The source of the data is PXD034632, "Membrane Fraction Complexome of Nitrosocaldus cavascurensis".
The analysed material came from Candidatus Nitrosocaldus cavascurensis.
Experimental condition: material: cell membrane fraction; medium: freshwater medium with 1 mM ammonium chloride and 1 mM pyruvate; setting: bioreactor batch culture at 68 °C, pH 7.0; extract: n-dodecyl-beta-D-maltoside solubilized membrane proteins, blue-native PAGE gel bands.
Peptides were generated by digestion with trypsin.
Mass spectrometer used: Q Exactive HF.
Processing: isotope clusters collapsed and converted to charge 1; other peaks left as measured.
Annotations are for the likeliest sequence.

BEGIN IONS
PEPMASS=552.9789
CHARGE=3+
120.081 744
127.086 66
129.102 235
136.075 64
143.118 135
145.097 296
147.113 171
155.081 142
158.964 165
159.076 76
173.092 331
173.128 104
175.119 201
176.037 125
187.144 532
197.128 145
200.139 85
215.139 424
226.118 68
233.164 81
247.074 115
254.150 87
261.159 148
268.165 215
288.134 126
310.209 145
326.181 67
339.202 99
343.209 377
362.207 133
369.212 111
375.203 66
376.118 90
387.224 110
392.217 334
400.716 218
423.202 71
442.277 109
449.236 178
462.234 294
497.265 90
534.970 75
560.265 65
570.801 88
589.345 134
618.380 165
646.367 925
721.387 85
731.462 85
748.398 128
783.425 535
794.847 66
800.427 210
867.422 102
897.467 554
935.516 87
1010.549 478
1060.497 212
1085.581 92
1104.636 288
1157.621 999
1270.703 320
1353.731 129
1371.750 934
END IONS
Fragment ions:
- y10, 1157.621
- y12, 1371.750
- y6, 646.367
- imm. F, 120.081
- y8, 897.467
- y7, 783.425
- int(TI-CO), 187.144
- y9, 1010.549
- int(TI), 215.139
- y3, 343.209
- y7^2, 392.217
- b2, 173.092
- y11, 1270.703
- a2, 145.097
- b3-H2O, 268.165
- y1, 175.119
- y8^2, 449.236
- int(LF), 261.159
- int(VP), 197.128
- b2-H2O, 155.081
- y5, 589.345
- int(TLF), 362.207
- y12-H2O, 1353.731
- b4-H2O, 369.212
- b4, 387.224
- y4, 442.277
- y9-NH3^2, 497.265
- y10-NH3^2, 570.801
- int(LF-CO), 233.164
- y3-NH3, 326.181
- int(FLN), 375.203
Shortlist:
- ATITLFLNHGFVPAR (99%)
Molecular formula: C78H121N21O19 | Precursor error: +0.1 ppm | Bond coverage: 12 of 14 | From protein: SHSP domain-containing protein (NCAV_0090, A0A2K5ANR7) | Residues whose order the peaks leave open: A1-T2, P13-A14